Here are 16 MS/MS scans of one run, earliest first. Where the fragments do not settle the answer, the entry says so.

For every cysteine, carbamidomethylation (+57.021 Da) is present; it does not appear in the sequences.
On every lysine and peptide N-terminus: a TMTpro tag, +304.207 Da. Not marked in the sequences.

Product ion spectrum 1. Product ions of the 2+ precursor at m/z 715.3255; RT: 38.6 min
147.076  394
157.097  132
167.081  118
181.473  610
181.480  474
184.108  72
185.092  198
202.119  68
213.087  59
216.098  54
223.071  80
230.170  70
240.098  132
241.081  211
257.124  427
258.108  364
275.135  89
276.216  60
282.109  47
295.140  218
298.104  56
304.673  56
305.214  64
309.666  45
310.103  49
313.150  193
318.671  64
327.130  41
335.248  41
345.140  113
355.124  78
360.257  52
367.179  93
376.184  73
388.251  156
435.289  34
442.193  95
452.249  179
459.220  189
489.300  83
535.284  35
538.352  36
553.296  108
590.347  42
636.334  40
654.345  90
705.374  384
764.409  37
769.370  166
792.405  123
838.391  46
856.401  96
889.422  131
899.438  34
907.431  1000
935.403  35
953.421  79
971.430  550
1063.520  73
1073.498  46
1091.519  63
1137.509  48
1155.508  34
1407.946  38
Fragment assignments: 147.076 -> y1 +Q, 275.135 -> y2 +Q, 459.220 -> y4 +PS, 452.249 -> b1 +M[+15.9949], 553.296 -> b2 +T, 654.345 -> b3 +T, 769.370 -> b4 +D, 856.401 -> b5 +S, 971.430 -> b6 +D, 1155.508 -> b8 +PS, 257.124 -> y2-H2O, 258.108 -> y2-NH3, 345.140 -> y3-NH3, 442.193 -> y4-NH3, 489.300 -> b2-CH4SO, 535.284 -> b2-H2O, 590.347 -> b3-CH4SO, 636.334 -> b3-H2O, 705.374 -> b4-CH4SO, 792.405 -> b5-CH4SO, 838.391 -> b5-H2O, 907.431 -> b6-CH4SO, 953.421 -> b6-H2O, 1091.519 -> b8-CH4SO, 1137.509 -> b8-H2O, 295.140 -> internal PSQ-H2O, 313.150 -> internal PSQ, 305.214 -> whole tag
Top hit: M[+15.9949]TTDSDPSQQ (99%)
Theoretical neutral mass: 1428.6363 Da; Precursor error: +0.1 ppm; Measured neutral mass: 1428.636 Da

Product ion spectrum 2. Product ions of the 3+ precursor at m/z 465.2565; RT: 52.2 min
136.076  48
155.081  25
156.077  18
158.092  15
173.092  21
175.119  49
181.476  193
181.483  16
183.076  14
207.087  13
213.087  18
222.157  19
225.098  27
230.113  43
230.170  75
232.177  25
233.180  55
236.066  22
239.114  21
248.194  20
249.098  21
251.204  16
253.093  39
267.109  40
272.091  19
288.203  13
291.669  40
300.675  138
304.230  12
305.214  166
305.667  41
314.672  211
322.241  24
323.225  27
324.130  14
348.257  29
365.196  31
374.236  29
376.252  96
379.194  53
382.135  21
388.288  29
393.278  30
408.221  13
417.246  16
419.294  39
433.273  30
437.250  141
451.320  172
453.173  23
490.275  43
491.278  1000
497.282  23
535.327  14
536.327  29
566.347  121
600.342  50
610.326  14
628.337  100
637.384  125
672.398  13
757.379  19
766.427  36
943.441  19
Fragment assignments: 451.320 -> y1 +K, 566.347 -> y2 +D, 637.384 -> y3 +A, 766.427 -> y4 +E, 376.252 -> b1 +A, 491.278 -> b2 +D, 628.337 -> b3 +H, 314.672 -> b3++, 757.379 -> b4 +E, 379.194 -> b4++, 943.441 -> b6 +AD, 610.326 -> b3-H2O, 305.667 -> b3-H2O++, 348.257 -> a1, 600.342 -> a3, 225.098 -> internal DH-CO, 239.114 -> internal HE-CO, 249.098 -> internal HE-H2O, 253.093 -> internal DH, 267.109 -> internal HE, 382.135 -> internal DHE, 453.173 -> internal DHEA, 305.214 -> whole tag
Top hit: ADHEADK (99%)
Theoretical neutral mass: 1392.7494 Da; Precursor error: -1.3 ppm; Measured neutral mass: 1392.748 Da

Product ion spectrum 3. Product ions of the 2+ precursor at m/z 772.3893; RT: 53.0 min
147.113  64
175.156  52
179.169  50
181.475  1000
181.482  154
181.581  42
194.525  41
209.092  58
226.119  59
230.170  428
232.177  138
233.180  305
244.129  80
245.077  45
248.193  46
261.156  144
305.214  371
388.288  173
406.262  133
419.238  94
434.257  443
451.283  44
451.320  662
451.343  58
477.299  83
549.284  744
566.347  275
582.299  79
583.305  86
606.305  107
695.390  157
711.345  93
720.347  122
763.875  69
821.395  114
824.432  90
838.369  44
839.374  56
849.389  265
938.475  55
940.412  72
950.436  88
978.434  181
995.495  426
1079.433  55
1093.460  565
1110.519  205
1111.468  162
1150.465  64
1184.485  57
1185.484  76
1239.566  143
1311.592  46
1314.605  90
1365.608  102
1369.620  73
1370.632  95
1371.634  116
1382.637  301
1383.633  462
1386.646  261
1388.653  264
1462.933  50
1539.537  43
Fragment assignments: 451.320 -> y1 +K, 566.347 -> y2 +D, 695.390 -> y3 +E, 824.432 -> y4 +E, 938.475 -> y5 +N, 995.495 -> y6 +G, 1110.519 -> y7 +D, 434.257 -> b1 +E, 549.284 -> b2 +D, 606.305 -> b3 +G, 720.347 -> b4 +N, 849.389 -> b5 +E, 978.434 -> b6 +E, 1093.460 -> b7 +D, 406.262 -> a1, 821.395 -> a5, 950.436 -> a6, 763.875 -> precursor-NH3++, 245.077 -> internal ED, 305.214 -> whole tag
Top hit: EDGNEEDK (99%)
Theoretical neutral mass: 1542.7659 Da; Precursor error: -1.2 ppm; Measured neutral mass: 1542.764 Da

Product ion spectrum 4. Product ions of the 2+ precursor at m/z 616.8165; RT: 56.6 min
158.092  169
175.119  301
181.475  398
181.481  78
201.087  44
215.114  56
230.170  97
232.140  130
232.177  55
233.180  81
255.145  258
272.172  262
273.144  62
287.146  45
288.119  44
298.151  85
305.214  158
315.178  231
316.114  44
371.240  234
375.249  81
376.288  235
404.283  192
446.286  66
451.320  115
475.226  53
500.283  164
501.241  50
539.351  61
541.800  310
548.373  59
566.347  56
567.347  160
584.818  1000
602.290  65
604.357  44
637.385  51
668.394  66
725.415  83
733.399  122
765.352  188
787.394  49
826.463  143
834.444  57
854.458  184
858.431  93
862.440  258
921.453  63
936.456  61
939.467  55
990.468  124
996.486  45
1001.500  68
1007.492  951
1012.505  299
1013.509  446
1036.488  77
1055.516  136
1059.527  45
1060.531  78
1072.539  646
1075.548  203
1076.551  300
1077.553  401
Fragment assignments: 175.119 -> y1 +R, 232.140 -> y2 +G, 404.283 -> b1 +V, 567.347 -> b2 +Y, 668.394 -> b3 +T, 725.415 -> b4 +G, 854.458 -> b5 +E, 1001.500 -> b6 +M[+15.9949], 158.092 -> y1-NH3, 215.114 -> y2-NH3, 315.178 -> y3-CH4SO, 501.241 -> y5-CH4SO, 602.290 -> y6-CH4SO, 765.352 -> y7-CH4SO, 376.288 -> a1, 539.351 -> a2, 826.463 -> a5, 584.818 -> precursor-CH4SO++, 305.214 -> whole tag
Top hit: VYTGEM[+15.9949]GR (99%)
Theoretical neutral mass: 1231.6192 Da; Precursor error: -0.6 ppm; Taxon: Mus musculus; Measured neutral mass: 1231.618 Da

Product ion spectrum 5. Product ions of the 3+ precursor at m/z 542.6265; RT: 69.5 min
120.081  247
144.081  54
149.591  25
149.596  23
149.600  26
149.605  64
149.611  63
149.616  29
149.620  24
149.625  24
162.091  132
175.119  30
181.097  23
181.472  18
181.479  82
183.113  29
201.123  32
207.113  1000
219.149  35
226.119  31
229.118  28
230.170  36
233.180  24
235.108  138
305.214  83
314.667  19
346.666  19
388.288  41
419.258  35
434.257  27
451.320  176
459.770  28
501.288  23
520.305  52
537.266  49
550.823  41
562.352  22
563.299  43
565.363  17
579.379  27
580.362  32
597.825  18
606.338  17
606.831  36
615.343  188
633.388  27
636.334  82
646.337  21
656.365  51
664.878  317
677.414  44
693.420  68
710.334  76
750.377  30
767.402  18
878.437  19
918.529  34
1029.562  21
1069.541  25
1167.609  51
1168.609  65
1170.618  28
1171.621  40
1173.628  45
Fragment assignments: 451.320 -> y1 +K, 580.362 -> y2 +E, 677.414 -> y3 +P, 434.257 -> b1 +E, 563.299 -> b2 +E, 710.334 -> b3 +M[+15.9949], 562.352 -> y2-H2O, 646.337 -> b3-CH4SO, 305.214 -> whole tag
Top hit: EEM[+15.9949]PAAPEK (90%)
Theoretical neutral mass: 1624.8628 Da; Precursor error: -3.1 ppm; Taxon: Mus musculus; Measured neutral mass: 1624.858 Da

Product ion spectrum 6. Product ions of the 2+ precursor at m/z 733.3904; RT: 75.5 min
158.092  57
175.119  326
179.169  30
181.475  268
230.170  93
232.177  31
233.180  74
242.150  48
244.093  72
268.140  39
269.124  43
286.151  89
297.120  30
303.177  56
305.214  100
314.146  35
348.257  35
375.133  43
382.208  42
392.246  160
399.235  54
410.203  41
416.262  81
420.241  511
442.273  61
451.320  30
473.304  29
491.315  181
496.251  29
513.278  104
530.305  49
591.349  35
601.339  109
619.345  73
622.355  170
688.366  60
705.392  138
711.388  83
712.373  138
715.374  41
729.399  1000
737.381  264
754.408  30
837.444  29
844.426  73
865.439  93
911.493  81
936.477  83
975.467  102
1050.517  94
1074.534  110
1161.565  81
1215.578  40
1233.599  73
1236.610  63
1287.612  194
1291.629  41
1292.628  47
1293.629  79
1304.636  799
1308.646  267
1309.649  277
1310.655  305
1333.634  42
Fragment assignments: 175.119 -> y1 +R, 303.177 -> y2 +Q, 416.262 -> y3 +L, 530.305 -> y4 +N, 601.339 -> y5 +A, 729.399 -> y6 +Q, 844.426 -> y7 +D, 975.467 -> y8 +M, 1074.534 -> y9 +V, 392.246 -> b1 +S, 491.315 -> b2 +V, 622.355 -> b3 +M, 737.381 -> b4 +D, 865.439 -> b5 +Q, 936.477 -> b6 +A, 1050.517 -> b7 +N, 158.092 -> y1-NH3, 286.151 -> y2-NH3, 399.235 -> y3-NH3, 513.278 -> y4-NH3, 712.373 -> y6-NH3, 473.304 -> b2-H2O, 837.444 -> a5, 242.150 -> internal LQ, 244.093 -> internal DQ, 314.146 -> internal QAN, 375.133 -> internal MDQ, 305.214 -> whole tag
Top hit: SVMDQANLQR (99%)
Theoretical neutral mass: 1464.7680 Da; Precursor error: -1.2 ppm; Taxon: Mus musculus; Measured neutral mass: 1464.766 Da

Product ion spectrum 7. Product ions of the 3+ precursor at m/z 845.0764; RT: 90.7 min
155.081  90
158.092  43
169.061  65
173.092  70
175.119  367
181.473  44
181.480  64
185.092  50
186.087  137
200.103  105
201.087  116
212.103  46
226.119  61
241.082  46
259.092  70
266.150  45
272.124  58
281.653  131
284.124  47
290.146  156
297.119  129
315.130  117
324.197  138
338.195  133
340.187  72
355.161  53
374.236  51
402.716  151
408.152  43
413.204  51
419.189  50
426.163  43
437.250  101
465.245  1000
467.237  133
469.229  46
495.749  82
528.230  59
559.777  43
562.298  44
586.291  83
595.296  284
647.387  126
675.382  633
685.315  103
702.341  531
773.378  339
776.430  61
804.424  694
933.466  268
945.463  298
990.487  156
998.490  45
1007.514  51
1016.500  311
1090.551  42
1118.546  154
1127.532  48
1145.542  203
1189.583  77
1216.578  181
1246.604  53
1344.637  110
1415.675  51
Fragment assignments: 175.119 -> y1 +R, 290.146 -> y2 +D, 419.189 -> y3 +E, 702.341 -> y6 +PSV, 773.378 -> y7 +A, 945.463 -> y9 +TA, 1016.500 -> y10 +A, 1145.542 -> y11 +E, 1216.578 -> y12 +A, 1344.637 -> y14 +GA, 1415.675 -> y15 +A, 465.245 -> b1 +C, 562.298 -> b2 +P, 675.382 -> b3 +L, 804.424 -> b4 +E, 933.466 -> b5 +E, 990.487 -> b6 +G, 1118.546 -> b7 +Q, 1189.583 -> b8 +A, 1246.604 -> b9 +G, 158.092 -> y1-NH3, 685.315 -> y6-NH3, 998.490 -> y10-H2O, 1127.532 -> y11-H2O, 437.250 -> a1, 647.387 -> a3, 776.430 -> a4, 1090.551 -> a7, 155.081 -> internal AT-H2O, 173.092 -> internal AT, 185.092 -> internal PS, 186.087 -> internal GQ, 200.103 -> internal QA, 201.087 -> internal AE, 241.082 -> internal EE-H2O, 259.092 -> internal EE, 272.124 -> internal AAE, 297.119 -> internal EGQ-H2O, 315.130 -> internal EGQ, 340.187 -> internal PLE, 413.204 -> internal PSVE, 469.229 -> internal PLEE, 528.230 -> internal PSVED
Top hit: CPLEEGQAGAAEATAAPSVEDR (99%)
Theoretical neutral mass: 2532.2087 Da; Precursor error: -0.5 ppm; Taxon: Mus musculus; Measured neutral mass: 2532.207 Da

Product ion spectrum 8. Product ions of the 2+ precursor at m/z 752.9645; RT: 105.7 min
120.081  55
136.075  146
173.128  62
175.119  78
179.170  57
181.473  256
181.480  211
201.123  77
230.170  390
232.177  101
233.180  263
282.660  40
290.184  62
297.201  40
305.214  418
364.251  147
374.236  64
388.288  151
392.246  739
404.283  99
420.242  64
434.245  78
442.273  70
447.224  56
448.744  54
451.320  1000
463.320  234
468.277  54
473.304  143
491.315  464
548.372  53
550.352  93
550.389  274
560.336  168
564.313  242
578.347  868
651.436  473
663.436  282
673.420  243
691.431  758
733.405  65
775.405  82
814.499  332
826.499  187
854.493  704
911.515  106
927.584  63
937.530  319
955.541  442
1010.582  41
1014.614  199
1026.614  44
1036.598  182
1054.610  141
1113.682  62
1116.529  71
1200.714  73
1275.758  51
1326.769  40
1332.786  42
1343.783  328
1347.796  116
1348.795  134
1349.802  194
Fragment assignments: 451.320 -> y1 +K, 550.389 -> y2 +V, 651.436 -> y3 +T, 814.499 -> y4 +Y, 927.584 -> y5 +L, 1014.614 -> y6 +S, 1113.682 -> y7 +V, 392.246 -> b1 +S, 491.315 -> b2 +V, 578.347 -> b3 +S, 691.431 -> b4 +L, 854.493 -> b5 +Y, 955.541 -> b6 +T, 1054.610 -> b7 +V, 473.304 -> b2-H2O, 560.336 -> b3-H2O, 673.420 -> b4-H2O, 937.530 -> b6-H2O, 1036.598 -> b7-H2O, 364.251 -> a1, 463.320 -> a2, 550.352 -> a3, 663.436 -> a4, 826.499 -> a5, 1026.614 -> a7, 173.128 -> internal SL-CO, 201.123 -> internal SL, 136.075 -> imm Y, 305.214 -> whole tag
Top hit: SVSLYTVK (99%)
Theoretical neutral mass: 1503.9158 Da; Precursor error: -0.9 ppm; Taxon: Mus musculus; Measured neutral mass: 1503.914 Da

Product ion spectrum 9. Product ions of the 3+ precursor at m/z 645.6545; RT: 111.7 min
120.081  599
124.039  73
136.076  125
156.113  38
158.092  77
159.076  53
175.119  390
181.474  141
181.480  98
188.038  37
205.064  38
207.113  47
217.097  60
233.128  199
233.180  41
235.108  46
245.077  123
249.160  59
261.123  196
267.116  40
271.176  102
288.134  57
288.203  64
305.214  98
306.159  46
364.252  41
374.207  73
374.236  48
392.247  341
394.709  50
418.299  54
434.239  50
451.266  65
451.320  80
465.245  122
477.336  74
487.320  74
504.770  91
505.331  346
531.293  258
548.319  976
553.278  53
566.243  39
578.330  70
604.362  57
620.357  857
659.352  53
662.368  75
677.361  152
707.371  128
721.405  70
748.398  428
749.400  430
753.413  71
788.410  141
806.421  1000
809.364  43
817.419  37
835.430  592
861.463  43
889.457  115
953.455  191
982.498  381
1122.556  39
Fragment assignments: 175.119 -> y1 +R, 288.203 -> y2 +L, 451.266 -> y3 +Y, 548.319 -> y4 +P, 677.361 -> y5 +E, 748.398 -> y6 +A, 835.430 -> y7 +S, 982.498 -> y8 +F, 392.247 -> b1 +S, 505.331 -> b2 +I, 620.357 -> b3 +D, 749.400 -> b4 +E, 806.421 -> b5 +G, 953.455 -> b6 +M[+15.9949], 158.092 -> y1-NH3, 271.176 -> y2-NH3, 434.239 -> y3-NH3, 531.293 -> y4-NH3, 659.352 -> y5-H2O, 817.419 -> y7-H2O, 1122.556 -> y10-CH4SO, 487.320 -> b2-H2O, 788.410 -> b5-H2O, 889.457 -> b6-CH4SO, 364.252 -> a1, 477.336 -> a2, 721.405 -> a4, 159.076 -> internal SA, 205.064 -> internal GM[+15.9949], 207.113 -> internal FS-CO, 217.097 -> internal FS-H2O, 233.128 -> internal PY-CO, 235.108 -> internal FS, 245.077 -> internal DE, 261.123 -> internal PY, 374.207 -> internal PYL, 120.081 -> imm F, 136.076 -> imm Y, 305.214 -> whole tag
Top hit: SIDEGM[+15.9949]FSAEPYLR (99%)
Theoretical neutral mass: 1933.9416 Da; Precursor error: +0.0 ppm; Measured neutral mass: 1933.942 Da

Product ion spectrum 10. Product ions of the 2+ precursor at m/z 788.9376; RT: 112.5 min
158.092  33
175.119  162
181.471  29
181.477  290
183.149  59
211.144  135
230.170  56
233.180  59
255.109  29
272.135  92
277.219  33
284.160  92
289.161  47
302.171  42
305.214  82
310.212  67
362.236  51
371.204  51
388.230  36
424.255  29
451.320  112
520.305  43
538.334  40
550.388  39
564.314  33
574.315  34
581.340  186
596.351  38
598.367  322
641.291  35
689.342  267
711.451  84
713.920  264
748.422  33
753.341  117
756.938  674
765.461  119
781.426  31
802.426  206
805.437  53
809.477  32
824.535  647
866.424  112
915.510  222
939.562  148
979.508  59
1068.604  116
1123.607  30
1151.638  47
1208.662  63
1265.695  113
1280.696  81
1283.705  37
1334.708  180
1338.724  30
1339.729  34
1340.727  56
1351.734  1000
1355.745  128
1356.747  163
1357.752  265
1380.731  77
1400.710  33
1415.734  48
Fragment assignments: 175.119 -> y1 +R, 289.161 -> y2 +N, 388.230 -> y3 +V, 598.367 -> y5 +PL, 711.451 -> y6 +I, 824.535 -> y7 +L, 939.562 -> y8 +D, 1068.604 -> y9 +E, 362.236 -> b1 +G, 753.341 -> b4 +M[+15.9949]ED, 866.424 -> b5 +L, 979.508 -> b6 +I, 158.092 -> y1-NH3, 272.135 -> y2-NH3, 371.204 -> y3-NH3, 581.340 -> y5-NH3, 1151.638 -> y10-CH4SO, 574.315 -> b3-CH4SO, 689.342 -> b4-CH4SO, 802.426 -> b5-CH4SO, 915.510 -> b6-CH4SO, 756.938 -> precursor-CH4SO++, 310.212 -> internal PLV, 424.255 -> internal PLVN, 305.214 -> whole tag
Top hit: GM[+15.9949]EDLIPLVNR (99%)
Theoretical neutral mass: 1575.8615 Da; Precursor error: -0.6 ppm; Measured neutral mass: 1575.861 Da

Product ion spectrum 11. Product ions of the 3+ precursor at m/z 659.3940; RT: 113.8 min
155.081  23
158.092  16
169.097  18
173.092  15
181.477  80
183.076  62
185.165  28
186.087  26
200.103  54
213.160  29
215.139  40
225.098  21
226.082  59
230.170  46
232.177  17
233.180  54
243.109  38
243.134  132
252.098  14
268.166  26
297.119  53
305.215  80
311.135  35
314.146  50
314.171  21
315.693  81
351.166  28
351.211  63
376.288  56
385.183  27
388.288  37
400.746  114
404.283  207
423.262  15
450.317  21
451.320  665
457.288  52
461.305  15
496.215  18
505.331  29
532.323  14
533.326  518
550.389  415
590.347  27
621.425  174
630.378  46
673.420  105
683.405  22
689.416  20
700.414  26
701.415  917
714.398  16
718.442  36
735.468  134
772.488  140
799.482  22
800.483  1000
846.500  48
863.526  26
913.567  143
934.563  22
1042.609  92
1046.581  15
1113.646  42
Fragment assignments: 451.320 -> y1 +K, 550.389 -> y2 +V, 621.425 -> y3 +A, 735.468 -> y4 +N, 863.526 -> y5 +Q, 934.563 -> y6 +A, 404.283 -> b1 +V, 533.326 -> b2 +E, 630.378 -> b3 +P, 701.415 -> b4 +A, 800.483 -> b5 +V, 913.567 -> b6 +I, 1042.609 -> b7 +E, 1113.646 -> b8 +A, 718.442 -> y4-NH3, 846.500 -> y5-NH3, 1046.581 -> y7-NH3, 683.405 -> b4-H2O, 376.288 -> a1, 505.331 -> a2, 673.420 -> a4, 772.488 -> a5, 158.092 -> internal NA-CO, 169.097 -> internal PA, 185.165 -> internal VI-CO, 186.087 -> internal NA, 200.103 -> internal AQ, 213.160 -> internal VI, 215.139 -> internal IE-CO, 243.109 -> internal QN, 243.134 -> internal IE, 268.166 -> internal PAV, 314.146 -> internal AQN, 314.171 -> internal IEA, 385.183 -> internal AQNA, 305.215 -> whole tag
Top hit: VEPAVIEAQNAVK (99%)
Theoretical neutral mass: 1975.1599 Da; Precursor error: +0.1 ppm; Measured neutral mass: 1975.160 Da

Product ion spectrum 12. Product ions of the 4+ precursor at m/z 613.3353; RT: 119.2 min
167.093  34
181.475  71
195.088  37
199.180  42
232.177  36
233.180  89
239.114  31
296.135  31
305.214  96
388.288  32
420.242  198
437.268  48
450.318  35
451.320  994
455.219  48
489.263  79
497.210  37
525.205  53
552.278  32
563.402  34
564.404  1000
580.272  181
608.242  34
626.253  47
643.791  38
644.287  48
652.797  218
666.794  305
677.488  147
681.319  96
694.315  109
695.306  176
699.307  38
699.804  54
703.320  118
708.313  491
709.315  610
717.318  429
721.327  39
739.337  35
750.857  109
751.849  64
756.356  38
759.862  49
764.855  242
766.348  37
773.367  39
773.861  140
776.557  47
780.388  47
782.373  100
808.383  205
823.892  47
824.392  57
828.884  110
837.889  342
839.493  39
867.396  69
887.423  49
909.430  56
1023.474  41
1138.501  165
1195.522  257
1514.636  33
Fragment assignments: 451.320 -> y1 +K, 564.404 -> y2 +L, 677.488 -> y3 +I, 776.557 -> y4 +V, 420.242 -> b1 +D, 580.272 -> b2 +C, 709.315 -> b3 +E, 808.383 -> b4 +V, 909.430 -> b5 +T, 1023.474 -> b6 +N, 1138.501 -> b7 +D, 1195.522 -> b8 +G, 666.794 -> b9++ +H, 717.318 -> b10++ +T, 773.861 -> b11++ +I, 837.889 -> b12++ +Q, 887.423 -> b13++ +V, 708.313 -> b10-H2O++, 764.855 -> b11-H2O++, 828.884 -> b12-H2O++, 552.278 -> a2, 681.319 -> a3, 780.388 -> a4, 167.093 -> internal GH-CO, 195.088 -> internal GH, 239.114 -> internal HT, 296.135 -> internal GHT, 305.214 -> whole tag
Top hit: DCEVTNDGHTIQVILK (99%)
Theoretical neutral mass: 2449.3132 Da; Precursor error: -0.5 ppm; Measured neutral mass: 2449.312 Da

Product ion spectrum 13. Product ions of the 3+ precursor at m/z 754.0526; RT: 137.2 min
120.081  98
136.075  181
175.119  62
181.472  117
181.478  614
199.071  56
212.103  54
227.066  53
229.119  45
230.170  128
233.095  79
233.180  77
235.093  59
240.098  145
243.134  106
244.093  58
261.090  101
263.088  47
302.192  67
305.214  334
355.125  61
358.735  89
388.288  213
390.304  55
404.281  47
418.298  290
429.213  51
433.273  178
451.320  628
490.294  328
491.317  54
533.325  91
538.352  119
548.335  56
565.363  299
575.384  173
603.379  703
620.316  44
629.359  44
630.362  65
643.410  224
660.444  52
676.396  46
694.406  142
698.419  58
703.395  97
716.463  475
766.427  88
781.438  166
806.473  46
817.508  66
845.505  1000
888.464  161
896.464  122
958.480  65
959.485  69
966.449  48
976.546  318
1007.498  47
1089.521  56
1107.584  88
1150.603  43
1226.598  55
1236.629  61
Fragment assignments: 451.320 -> y1 +K, 565.363 -> y2 +N, 694.406 -> y3 +E, 781.438 -> y4 +S, 896.464 -> y5 +D, 433.273 -> b1 +Q, 490.294 -> b2 +G, 603.379 -> b3 +L, 716.463 -> b4 +L, 845.505 -> b5 +E, 976.546 -> b6 +M, 1107.584 -> b7 +M, 1236.629 -> b8 +E, 548.335 -> y2-NH3, 676.396 -> y3-H2O, 1007.498 -> y6-NH3, 575.384 -> a3, 817.508 -> a5, 233.095 -> internal EM-CO, 235.093 -> internal MM-CO, 243.134 -> internal LE, 244.093 -> internal QD, 261.090 -> internal EM, 263.088 -> internal MM, 305.214 -> whole tag
Top hit: QGLLEMMEQDSENK (99%)
Theoretical neutral mass: 2259.1372 Da; Precursor error: -0.5 ppm; Taxon: Mus musculus; Measured neutral mass: 2259.136 Da

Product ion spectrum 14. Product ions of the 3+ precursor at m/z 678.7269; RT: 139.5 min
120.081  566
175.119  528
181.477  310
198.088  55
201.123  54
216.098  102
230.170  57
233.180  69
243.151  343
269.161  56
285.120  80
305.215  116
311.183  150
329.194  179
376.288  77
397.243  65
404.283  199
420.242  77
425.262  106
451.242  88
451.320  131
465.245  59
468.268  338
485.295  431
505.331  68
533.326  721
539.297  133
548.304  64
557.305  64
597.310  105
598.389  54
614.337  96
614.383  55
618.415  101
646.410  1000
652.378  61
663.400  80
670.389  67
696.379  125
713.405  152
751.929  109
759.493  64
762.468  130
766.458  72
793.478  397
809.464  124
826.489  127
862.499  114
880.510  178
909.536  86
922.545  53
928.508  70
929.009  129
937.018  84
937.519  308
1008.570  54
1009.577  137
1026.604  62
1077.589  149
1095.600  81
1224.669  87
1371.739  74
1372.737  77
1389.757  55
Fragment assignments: 175.119 -> y1 +R, 485.295 -> y4 +PGR, 243.151 -> y4++, 614.337 -> y5 +E, 713.405 -> y6 +V, 826.489 -> y7 +L, 1026.604 -> y9 +SL, 404.283 -> b1 +V, 533.326 -> b2 +E, 646.410 -> b3 +I, 793.478 -> b4 +F, 880.510 -> b5 +S, 1008.570 -> b6 +Q, 1095.600 -> b7 +S, 468.268 -> y4-NH3, 597.310 -> y5-NH3, 696.379 -> y6-NH3, 809.464 -> y7-NH3, 922.545 -> y8-NH3, 1009.577 -> y9-NH3, 1224.669 -> y11-NH3, 1371.739 -> y12-NH3, 862.499 -> b5-H2O, 1077.589 -> b7-H2O, 376.288 -> a1, 505.331 -> a2, 618.415 -> a3, 198.088 -> internal SQ-H2O, 201.123 -> internal SL, 216.098 -> internal SQ, 311.183 -> internal PGR, 120.081 -> imm F, 305.215 -> whole tag, 1372.737 -> y12-NH3 iso1
Top hit: VEIFSQSLLVEPGRR (99%)
Theoretical neutral mass: 2033.1594 Da; Precursor error: -0.3 ppm; Taxon: Mus musculus; Measured neutral mass: 2033.159 Da

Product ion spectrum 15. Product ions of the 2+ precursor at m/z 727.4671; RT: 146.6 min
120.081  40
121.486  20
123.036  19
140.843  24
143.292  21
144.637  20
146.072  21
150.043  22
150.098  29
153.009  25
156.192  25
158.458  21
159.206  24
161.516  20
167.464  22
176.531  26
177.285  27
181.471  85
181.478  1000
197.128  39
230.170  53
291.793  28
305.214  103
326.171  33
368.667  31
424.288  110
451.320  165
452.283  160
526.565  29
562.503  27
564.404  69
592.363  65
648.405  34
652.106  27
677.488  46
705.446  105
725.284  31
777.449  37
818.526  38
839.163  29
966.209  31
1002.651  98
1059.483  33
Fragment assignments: 451.320 -> y1 +K, 564.404 -> y2 +I, 677.488 -> y3 +L, 1002.651 -> y6 +PVE, 452.283 -> b1 +F, 648.405 -> b3 +PV, 777.449 -> b4 +E, 424.288 -> a1, 326.171 -> internal PVE, 120.081 -> imm F, 305.214 -> whole tag
Top hit: FPVELIK (80%) / FPVEIIK (15%)
I/L variants: identical fragment masses.
Measured neutral mass: 1452.920 Da

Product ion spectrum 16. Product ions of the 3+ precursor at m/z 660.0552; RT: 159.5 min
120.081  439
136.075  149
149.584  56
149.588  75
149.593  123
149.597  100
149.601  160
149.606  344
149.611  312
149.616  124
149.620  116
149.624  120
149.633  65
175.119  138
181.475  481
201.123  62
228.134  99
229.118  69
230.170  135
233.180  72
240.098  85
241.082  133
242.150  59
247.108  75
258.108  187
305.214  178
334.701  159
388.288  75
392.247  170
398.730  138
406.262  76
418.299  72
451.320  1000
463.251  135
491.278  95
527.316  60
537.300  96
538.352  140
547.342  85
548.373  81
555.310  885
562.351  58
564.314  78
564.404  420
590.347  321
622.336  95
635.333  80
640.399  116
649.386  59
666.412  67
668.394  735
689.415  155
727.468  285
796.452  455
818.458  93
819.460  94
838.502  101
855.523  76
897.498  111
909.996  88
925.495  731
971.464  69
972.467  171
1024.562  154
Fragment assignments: 451.320 -> y1 +K, 564.404 -> y2 +I, 727.468 -> y3 +Y, 855.523 -> y4 +Q, 392.247 -> b1 +S, 555.310 -> b2 +Y, 668.394 -> b3 +I, 796.452 -> b4 +Q, 925.495 -> b5 +E, 1024.562 -> b6 +V, 838.502 -> y4-NH3, 537.300 -> b2-H2O, 527.316 -> a2, 640.399 -> a3, 897.498 -> a5, 201.123 -> internal EV-CO, 228.134 -> internal VQ, 229.118 -> internal EV, 240.098 -> internal QE-H2O, 242.150 -> internal IQ, 258.108 -> internal QE, 136.075 -> imm Y, 305.214 -> whole tag
Top hit: SYIQEVVQYIK (99%)
Theoretical neutral mass: 1977.1432 Da; Precursor error: +0.3 ppm; Measured neutral mass: 1977.144 Da

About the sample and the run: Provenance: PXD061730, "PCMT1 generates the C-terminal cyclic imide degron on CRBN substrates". Species listed for the study: Homo sapiens and Mus musculus. The sample was digested using trypsin. Mass spectrometer: Orbitrap Eclipse. Fragmentation method: HCD.